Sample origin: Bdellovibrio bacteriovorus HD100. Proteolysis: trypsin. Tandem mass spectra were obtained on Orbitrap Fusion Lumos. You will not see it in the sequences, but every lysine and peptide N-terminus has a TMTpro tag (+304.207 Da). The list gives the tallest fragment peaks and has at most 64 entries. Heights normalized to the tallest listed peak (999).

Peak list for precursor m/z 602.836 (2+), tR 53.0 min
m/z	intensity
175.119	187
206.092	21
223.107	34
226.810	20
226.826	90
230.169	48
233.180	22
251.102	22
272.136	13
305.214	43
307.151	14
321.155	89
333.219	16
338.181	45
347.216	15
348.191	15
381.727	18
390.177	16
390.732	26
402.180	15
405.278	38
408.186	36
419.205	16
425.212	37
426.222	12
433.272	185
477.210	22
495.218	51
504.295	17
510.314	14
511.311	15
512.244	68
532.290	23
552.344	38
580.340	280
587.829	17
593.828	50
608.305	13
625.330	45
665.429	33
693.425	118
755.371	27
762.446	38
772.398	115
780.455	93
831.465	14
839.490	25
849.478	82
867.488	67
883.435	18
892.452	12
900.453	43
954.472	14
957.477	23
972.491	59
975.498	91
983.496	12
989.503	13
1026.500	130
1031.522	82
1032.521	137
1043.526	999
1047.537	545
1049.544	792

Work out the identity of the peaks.
| m/z | ion |
|---|---|
| 175.119 | y1 +R |
| 338.181 | y2 +Y |
| 425.212 | y3 +S |
| 512.244 | y4 +S |
| 625.330 | y5 +I |
| 772.398 | y6 +F |
| 433.272 | b1 +Q |
| 580.340 | b2 +F |
| 693.425 | b3 +I |
| 780.455 | b4 +S |
| 867.488 | b5 +S |
| 321.155 | y2-NH3 |
| 408.186 | y3-NH3 |
| 495.218 | y4-NH3 |
| 608.305 | y5-NH3 |
| 755.371 | y6-NH3 |
| 762.446 | b4-H2O |
| 849.478 | b5-H2O |
| 405.278 | a1 |
| 552.344 | a2 |
| 665.429 | a3 |
| 839.490 | a5 |
| 593.828 | parent-H2O(2+) |
| 348.191 | int. FIS |
| 305.214 | whole tag |

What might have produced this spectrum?
QFISSYR, probability 0.99